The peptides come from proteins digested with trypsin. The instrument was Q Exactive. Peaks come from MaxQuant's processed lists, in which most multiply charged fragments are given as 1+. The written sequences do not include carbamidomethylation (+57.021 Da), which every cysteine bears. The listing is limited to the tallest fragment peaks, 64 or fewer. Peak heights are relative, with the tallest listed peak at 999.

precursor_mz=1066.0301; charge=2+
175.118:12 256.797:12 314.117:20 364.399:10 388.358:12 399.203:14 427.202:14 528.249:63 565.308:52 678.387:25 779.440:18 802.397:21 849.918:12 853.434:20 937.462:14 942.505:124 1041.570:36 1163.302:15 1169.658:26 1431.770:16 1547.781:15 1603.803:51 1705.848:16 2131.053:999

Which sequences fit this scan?
#1 [-17.0265]-QMALTGDFDKVYTIGSVFR [99%]

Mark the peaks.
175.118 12 y_1
256.797 12 ?
314.117 20 b_3
364.399 10 ?
388.358 12 ?
399.203 14 a_4
427.202 14 b_4
528.249 63 b_5
565.308 52 y_5
678.387 25 y_6
779.440 18 y_7
802.397 21 y_14²⁺
849.918 12 ?
853.434 20 ?
937.462 14 ?
942.505 124 y_8
1041.570 36 y_9
1163.302 15 ?
1169.658 26 y_10
1431.770 16 y_12
1547.781 15 ?
1603.803 51 y_14
1705.848 16 ?
2131.053 999 precursor

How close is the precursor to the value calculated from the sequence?
Compared with the calculated m/z (1066.0301), the error amounts to 0.0 ppm.

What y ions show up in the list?
y1, y5, y6, y7, y8, y9, y10, y12 and y14.